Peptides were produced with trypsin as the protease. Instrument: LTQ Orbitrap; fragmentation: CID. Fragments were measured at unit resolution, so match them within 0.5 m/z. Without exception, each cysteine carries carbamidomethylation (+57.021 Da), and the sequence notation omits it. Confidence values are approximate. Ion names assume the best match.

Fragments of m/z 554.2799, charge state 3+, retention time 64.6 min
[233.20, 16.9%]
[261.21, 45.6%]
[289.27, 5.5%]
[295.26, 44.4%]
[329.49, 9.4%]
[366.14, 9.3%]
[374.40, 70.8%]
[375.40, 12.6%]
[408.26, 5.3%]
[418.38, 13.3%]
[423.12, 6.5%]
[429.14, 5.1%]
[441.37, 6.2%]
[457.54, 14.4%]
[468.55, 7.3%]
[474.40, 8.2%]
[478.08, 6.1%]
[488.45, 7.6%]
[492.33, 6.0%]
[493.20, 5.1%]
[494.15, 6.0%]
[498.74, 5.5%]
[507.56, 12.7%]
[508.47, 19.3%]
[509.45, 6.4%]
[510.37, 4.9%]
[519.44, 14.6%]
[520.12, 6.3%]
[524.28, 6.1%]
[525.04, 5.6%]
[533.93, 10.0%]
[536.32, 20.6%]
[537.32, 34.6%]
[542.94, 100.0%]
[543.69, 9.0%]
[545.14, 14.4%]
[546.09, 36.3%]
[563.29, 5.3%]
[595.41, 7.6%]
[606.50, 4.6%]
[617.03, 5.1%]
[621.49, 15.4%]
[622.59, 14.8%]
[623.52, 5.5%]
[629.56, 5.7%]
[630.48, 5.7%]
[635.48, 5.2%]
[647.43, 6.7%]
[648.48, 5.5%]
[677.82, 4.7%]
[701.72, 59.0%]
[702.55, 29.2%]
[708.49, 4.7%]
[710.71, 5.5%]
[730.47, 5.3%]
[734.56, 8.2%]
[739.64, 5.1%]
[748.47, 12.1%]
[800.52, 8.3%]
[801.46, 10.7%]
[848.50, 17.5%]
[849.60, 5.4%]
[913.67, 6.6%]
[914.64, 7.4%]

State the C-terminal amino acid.
Arginine, symbol R.

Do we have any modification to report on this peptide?
No, nothing to report.

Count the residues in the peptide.
Residue count: 14.

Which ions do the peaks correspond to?
ion	m/z
y12-H2O^2+	701.72
y4	519.44
b8^2+	457.54
y3	418.38
y6	748.47
b7	800.52
y5	647.43
b8	913.67
y2	289.27
y12^2+	710.71
y6-H2O	730.47

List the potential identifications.
LQGLCDLLTQTENR
Confidence in the match: 0.99

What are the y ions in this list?
y2, y3, y4, y5, y6 and y12.

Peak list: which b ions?
b7 and b8.